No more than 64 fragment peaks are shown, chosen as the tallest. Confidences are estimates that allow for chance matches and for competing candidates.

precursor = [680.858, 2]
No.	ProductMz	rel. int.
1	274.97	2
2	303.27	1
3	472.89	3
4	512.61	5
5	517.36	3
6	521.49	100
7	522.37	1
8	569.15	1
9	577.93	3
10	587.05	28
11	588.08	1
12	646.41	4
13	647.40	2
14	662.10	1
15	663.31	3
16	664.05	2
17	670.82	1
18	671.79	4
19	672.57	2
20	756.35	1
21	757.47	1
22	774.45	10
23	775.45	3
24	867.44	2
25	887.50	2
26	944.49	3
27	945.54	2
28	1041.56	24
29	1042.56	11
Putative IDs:
#1 GMMPGIQETLKR - 0.99
Theoretical neutral mass: 1359.7003 Da | From protein: Ferredoxin--NADP reductase, root isozyme, chloroplastic (Q41014) | Species: Pisum sativum
Fragment ions: 303.27 is y(2), 472.89 is y(8)^2, 517.36 is y(4), 521.49 is y(9)^2, 577.93 is y(10)-H2O^2, 587.05 is y(10)^2, 646.41 is y(5), 647.40 is y(5) iso1, 671.79 is p-H2O^2, 774.45 is y(6), 775.45 is y(6) iso1, 944.49 is y(8), 1041.56 is y(9), 1042.56 is y(9) iso1

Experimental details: The origin of the sample is Lathyrus oleraceus. The sample: strain: k-8274 (cv. Vendevil, highly responsive); material: root; treatment: Rhizobium leguminosarum bv. viciae RCAM 1026 + arbuscular mycorrhizal fungi; time: 4 weeks growth; medium: non-sterile soil. Digestion was done with trypsin. Fragment spectra were generated by CID and measured on LTQ Orbitrap. Low-resolution MS/MS; allow 0.5 m/z on fragment masses.